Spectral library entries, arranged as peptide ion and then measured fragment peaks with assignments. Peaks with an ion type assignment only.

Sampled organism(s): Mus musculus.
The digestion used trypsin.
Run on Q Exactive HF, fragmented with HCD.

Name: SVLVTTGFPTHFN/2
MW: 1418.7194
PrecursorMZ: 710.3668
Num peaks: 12
120.081 98 immonium F
159.113 86 a2
169.098 12 b2-18
187.108 100 b2
300.192 88 b3
336.167 13 int(PTH)
417.187 29 y3
483.235 14 int(FPTH)
615.288 60 y5
819.380 19 y7
920.424 18 y8
1021.474 30 y9
Conf.: 99%

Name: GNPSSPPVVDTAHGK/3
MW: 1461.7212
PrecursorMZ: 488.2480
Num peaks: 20
129.102 100 y1-18
130.086 28 y1-17
147.113 35 y1
155.045 40 b2-17
172.072 37 b2
204.134 21 y2
252.097 11 b3-17
294.182 16 int(PPV)
341.192 28 y3
369.175 30 int(PSSP)
425.176 11 b5-18
462.250 20 y9^2
510.778 80 y10^2
513.278 26 y5
565.300 26 int(PSSPPV)
628.307 57 y6
727.373 40 y7
826.441 21 y8
923.492 39 y9
1020.554 16 y10
Conf.: 99%

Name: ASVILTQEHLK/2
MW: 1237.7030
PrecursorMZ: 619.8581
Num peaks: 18
129.102 83 y1-18
130.087 20 y1-17
131.081 7 a2
141.066 7 b2-18
147.113 26 y1
159.076 18 b2
240.134 100 b3-18
258.144 21 b3
260.197 9 y2
343.235 11 a4
371.228 16 b4
397.255 19 y3
526.297 8 y4
654.360 7 y5
755.405 53 y6
850.478 7 y7-18
868.488 59 y7
981.573 31 y8
Conf.: 99%

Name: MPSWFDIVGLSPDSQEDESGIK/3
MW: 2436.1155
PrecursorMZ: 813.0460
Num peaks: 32
120.081 85 immonium F
129.103 42 y1-18
130.086 26 y1-17
143.118 37 int(GL-28)
147.113 55 y1
157.097 25 int(VG)
159.092 27 immonium W
171.113 22 int(GL)
185.092 44 int(PS)
201.123 40 int(LS)
213.087 88 int(PD)
216.098 17 int(SQ)
229.119 22 int(DI)
258.144 28 y5-18^2
300.118 36 int(SPD)
404.250 46 y4
533.292 34 y5
593.768 22 y11-18^2
602.770 71 y11^2
646.287 21 y12^2
648.321 34 y6
746.348 19 int(PSWFDI)
764.308 24 b6
777.360 48 y7
877.381 47 b7
888.397 17 y8-17
905.427 20 y8
992.453 59 y9
1033.476 38 b9
1107.478 34 y10
1204.533 100 y11
1291.575 21 y12
Conf.: 99%

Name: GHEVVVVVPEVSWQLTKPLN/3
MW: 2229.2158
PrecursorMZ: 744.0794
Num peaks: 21
133.061 21 y1
159.092 68 immonium W
195.088 17 b2
228.135 9 y2-18
229.118 11 y2-17
246.147 10 y2
324.130 26 b3
326.170 42 y3-17
343.197 100 y3
402.176 12 int(SWQ)
413.204 12 int(PEVS)
423.198 30 b4
471.294 29 y4
522.267 44 b5
572.342 22 y5
621.335 67 b6
685.427 15 y6
706.391 10 y12^2
720.404 75 b7
796.457 9 y7-17
819.473 57 b8
Conf.: 99%

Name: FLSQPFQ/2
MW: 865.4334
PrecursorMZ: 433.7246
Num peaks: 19
120.081 100 immonium F
130.050 66 y1-17
147.077 60 y1
198.087 4 int(SQ-18)
216.098 10 int(SQ)
217.134 49 int(PF-28)
233.165 54 a2
245.129 31 int(PF)
261.160 30 b2
277.118 4 y2-17
294.145 16 y2
311.172 3 int(LSQ-18)
329.181 2 int(LSQ)
330.181 5 b3-18
348.194 5 b3
373.187 3 y3-18
391.198 17 y3
458.241 6 b4-18
476.252 6 b4
Conf.: 95%